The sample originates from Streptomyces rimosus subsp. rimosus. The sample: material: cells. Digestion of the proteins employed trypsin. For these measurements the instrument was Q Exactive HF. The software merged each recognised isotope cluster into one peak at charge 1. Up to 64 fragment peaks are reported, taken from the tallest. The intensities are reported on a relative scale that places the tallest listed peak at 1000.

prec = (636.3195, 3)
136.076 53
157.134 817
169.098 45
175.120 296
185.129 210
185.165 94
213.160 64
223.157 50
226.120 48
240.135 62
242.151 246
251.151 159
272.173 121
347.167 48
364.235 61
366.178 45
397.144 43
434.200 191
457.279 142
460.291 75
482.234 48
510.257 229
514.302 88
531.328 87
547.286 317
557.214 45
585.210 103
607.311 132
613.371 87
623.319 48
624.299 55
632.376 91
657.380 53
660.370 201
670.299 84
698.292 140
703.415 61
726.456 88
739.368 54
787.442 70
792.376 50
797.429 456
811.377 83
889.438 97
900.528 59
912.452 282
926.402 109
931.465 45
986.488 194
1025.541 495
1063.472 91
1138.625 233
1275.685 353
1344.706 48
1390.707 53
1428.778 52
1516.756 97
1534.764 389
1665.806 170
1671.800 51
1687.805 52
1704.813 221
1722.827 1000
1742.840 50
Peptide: AIGMGSDHLLDHLLSGDR (99%)
Formula: C80H131N25O27S | Calculated monoisotopic mass: 1905.9367 Da | Precursor mass error: -0.0 ppm | Backbone bonds with an ion: 14 of 17 | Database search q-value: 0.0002 | Protein match: Phosphoglycolate phosphatase (gph1, A0ABY3YVZ8) | Residues: 45-62
Ion assignments: 157.134: a2, 175.120: y1, 185.129: b2, 223.157: internal HL-CO, 242.151: b3, 251.151: internal HL, 347.167: y3, 364.235: internal HLL, 366.178: internal DHL, 434.200: y4, 547.286: y5, 624.299: b12 2+, 660.370: y6, 797.429: y7, 912.452: y8, 1025.541: y9, 1138.625: y10, 1275.685: y11, 1390.707: y12, 1516.756: y14-H2O, 1534.764: y14, 1665.806: y15, 1704.813: y16-H2O, 1722.827: y16